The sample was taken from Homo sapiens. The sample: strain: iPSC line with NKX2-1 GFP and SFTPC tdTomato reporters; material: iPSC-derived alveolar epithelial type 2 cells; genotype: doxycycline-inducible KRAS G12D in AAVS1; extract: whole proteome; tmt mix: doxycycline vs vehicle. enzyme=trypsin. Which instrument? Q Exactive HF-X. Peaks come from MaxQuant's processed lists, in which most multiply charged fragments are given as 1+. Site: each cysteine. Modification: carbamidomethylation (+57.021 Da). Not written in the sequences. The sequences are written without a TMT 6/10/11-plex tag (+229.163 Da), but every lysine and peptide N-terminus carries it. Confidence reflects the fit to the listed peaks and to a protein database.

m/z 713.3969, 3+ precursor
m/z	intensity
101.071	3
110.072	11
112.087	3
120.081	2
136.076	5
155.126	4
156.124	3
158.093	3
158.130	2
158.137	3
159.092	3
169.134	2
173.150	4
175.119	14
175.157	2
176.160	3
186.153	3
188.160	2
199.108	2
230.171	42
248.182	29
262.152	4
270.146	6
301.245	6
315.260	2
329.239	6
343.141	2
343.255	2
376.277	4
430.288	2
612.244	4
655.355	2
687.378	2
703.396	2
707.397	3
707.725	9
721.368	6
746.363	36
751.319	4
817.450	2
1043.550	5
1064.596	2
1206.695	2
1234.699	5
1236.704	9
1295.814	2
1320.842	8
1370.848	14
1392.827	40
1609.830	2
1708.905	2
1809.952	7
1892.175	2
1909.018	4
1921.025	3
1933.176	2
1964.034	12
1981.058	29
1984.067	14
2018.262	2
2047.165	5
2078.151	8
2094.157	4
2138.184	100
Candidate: VTVAGLAGKDPVQCSR and a sodium ion in place of a proton (+21.982 Da), position not fixed by the fragments
Posterior probability: 0.40
Close rivals: n/a
Measured neutral mass: 2137.169 Da
Peak identities: {"101.071": "Imm-Q", "112.087": "Imm-R-NH3", "158.093": "y1-NH3", "175.119": "y1", "230.171": "tag ion", "262.152": "y2", "301.245": "a1", "329.239": "b1", "430.288": "b2", "707.397": "precursor-H2O+++", "707.725": "precursor-NH3+++", "746.363": "y6", "1392.827": "b10", "1609.830": "y13", "1708.905": "y14", "1809.952": "y15", "2138.184": "precursor"}